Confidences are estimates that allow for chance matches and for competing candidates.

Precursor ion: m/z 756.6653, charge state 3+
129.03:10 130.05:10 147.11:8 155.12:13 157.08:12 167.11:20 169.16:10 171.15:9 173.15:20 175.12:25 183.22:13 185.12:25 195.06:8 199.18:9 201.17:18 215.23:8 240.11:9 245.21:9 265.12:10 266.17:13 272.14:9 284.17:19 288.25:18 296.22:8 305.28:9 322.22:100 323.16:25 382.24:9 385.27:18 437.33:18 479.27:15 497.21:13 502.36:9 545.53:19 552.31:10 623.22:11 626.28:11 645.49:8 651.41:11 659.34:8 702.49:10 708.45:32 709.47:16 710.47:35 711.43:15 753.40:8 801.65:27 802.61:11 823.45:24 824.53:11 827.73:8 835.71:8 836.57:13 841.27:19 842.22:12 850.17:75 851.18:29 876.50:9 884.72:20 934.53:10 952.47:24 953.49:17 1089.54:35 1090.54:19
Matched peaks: {"175.12": "y_1 +R", "322.22": "y_2 +F", "437.33": "y_3 +D", "552.31": "y_4 +D", "651.41": "y_5 +V", "708.45": "y_6 +G", "823.45": "y_7 +D", "952.47": "y_8 +E", "1089.54": "y_9 +H", "545.53": "y_9++", "645.49": "y_11++ +SL", "702.49": "y_12++ +N", "801.65": "y_14++ +PT", "201.17": "b_2 +LS", "835.71": "y_15-H3PO4++", "183.22": "b_2-H2O", "385.27": "b_4-H2O", "850.17": "b_16-H2O++", "173.15": "a_2", "709.47": "y_6 iso1", "824.53": "y_7 iso1", "953.49": "y_8 iso1", "1090.54": "y_9 iso1"}
Rank 1: LSTTPS[Phospho]PTNSLHEDGVDDFR
Certainty: weak, 60%
Lower-ranked matches: LSTTPSPT[Phospho]NSLHEDGVDDFR [very weak, 15%]; LST[Phospho]TPSPTNSLHEDGVDDFR [very weak, 10%]; LSTT[Phospho]PSPTNSLHEDGVDDFR [very weak, 5%]
The fragments leave the site open.
Measured neutral mass: 2266.974 Da

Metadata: The sample under study is from Mus musculus. MS instrument: Orbitrap Fusion Lumos. Fragment m/z values are accurate only to about 0.5.